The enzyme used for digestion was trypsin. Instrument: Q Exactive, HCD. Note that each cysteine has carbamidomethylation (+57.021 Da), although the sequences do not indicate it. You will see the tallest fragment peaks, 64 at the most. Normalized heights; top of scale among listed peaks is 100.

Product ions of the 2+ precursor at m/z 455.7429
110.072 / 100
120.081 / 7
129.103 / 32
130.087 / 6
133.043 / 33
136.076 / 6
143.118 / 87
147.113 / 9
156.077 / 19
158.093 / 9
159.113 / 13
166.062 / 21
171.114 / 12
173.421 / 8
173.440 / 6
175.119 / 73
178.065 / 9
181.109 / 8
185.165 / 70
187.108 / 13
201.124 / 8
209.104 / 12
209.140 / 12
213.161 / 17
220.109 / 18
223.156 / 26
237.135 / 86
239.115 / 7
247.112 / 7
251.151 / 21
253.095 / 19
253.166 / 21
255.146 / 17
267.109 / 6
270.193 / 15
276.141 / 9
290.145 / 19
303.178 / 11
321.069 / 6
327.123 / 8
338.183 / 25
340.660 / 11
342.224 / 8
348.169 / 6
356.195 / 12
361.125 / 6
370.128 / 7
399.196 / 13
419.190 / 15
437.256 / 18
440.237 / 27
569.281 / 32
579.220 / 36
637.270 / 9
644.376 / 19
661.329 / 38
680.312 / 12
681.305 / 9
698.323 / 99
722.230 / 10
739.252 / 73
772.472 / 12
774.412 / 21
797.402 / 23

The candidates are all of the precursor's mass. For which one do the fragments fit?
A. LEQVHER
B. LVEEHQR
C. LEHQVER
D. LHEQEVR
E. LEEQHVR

Option B: LVEEHQR.

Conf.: firm
Marked peaks:
ion	m/z
y1	175.119
y2	303.178
y3	440.237
y4	569.281
y5	698.323
y6++	399.196
b2	213.161
y1-NH3	158.093
y4-H2O++	276.141
y5-H2O	680.312
y5-H2O++	340.660
a2	185.165
H immonium	110.072